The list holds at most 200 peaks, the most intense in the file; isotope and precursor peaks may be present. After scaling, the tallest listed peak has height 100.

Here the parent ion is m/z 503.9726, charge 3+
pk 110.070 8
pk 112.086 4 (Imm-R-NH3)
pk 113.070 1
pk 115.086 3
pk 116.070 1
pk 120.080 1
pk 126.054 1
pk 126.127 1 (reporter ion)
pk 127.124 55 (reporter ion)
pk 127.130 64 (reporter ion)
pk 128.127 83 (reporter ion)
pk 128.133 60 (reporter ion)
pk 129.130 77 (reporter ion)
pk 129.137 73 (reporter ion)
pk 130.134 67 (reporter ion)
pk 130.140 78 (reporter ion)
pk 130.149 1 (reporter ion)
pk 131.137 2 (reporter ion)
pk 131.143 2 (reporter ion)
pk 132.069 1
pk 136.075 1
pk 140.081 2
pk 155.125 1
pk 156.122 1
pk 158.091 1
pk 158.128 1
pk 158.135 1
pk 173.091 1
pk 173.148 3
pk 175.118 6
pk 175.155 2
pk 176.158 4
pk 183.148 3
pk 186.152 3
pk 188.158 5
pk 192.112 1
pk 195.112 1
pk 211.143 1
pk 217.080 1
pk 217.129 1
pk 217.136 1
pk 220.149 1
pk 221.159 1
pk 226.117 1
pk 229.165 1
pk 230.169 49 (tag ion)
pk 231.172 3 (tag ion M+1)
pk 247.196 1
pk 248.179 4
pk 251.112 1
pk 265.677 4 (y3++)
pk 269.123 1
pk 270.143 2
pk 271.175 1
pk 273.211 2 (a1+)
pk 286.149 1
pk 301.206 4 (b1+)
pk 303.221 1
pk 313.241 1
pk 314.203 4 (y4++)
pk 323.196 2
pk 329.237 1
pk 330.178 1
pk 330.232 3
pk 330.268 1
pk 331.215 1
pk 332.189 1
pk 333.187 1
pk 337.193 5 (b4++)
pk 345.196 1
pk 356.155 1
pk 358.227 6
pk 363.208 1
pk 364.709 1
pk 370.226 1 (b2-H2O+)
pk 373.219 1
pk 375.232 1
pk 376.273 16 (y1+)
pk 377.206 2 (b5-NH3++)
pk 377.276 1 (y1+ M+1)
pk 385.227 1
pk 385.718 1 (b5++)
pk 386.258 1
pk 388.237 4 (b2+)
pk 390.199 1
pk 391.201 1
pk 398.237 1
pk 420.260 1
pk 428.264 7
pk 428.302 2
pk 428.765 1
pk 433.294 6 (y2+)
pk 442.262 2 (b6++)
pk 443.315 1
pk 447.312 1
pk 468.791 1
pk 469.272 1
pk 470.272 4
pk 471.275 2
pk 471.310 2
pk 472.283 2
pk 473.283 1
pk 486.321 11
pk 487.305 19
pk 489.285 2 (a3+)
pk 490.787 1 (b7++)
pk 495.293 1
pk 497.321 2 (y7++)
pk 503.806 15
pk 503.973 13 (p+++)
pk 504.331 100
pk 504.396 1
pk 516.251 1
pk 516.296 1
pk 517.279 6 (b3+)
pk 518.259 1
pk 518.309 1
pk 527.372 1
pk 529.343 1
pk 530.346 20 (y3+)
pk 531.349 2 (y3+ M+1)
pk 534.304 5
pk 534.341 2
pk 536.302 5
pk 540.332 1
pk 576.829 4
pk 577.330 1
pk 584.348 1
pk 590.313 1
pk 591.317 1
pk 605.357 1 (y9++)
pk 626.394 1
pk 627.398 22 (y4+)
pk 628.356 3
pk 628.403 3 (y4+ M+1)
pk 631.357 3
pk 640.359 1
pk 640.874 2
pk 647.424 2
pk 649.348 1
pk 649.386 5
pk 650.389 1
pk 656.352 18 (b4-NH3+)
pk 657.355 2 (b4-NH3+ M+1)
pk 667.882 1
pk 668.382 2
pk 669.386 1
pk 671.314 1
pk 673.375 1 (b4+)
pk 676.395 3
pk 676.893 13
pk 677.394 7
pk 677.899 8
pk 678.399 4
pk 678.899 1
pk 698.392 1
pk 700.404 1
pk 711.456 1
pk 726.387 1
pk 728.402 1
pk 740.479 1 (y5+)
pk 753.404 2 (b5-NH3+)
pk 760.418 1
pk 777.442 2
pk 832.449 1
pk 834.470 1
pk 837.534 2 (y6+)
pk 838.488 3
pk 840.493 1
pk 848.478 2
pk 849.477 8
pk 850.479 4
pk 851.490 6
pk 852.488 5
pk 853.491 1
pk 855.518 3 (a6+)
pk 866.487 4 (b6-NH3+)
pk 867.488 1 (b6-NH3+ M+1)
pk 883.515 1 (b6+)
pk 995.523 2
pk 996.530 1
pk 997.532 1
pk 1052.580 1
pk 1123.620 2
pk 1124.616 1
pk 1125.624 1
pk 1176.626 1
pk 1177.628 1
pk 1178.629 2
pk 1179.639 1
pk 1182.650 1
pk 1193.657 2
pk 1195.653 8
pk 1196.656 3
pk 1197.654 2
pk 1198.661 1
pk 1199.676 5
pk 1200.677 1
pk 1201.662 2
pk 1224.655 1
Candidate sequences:
  (tmt)-ASERPLPPGK(tmt): 99%
Modified residues: a TMT 6/10/11-plex tag on the N-terminus and a TMT 6/10/11-plex tag on K10 | Chemical formula: C62[13C]8H118N16[15N]2O18 | Calculated monoisotopic mass: 1508.9081 Da | Error: -8.0 ppm | Backbone bonds with an ion: 9 of 9 | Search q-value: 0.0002 | Order taken from the database: none

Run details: Enzyme used for proteolysis: trypsin. Fragmentation = HCD.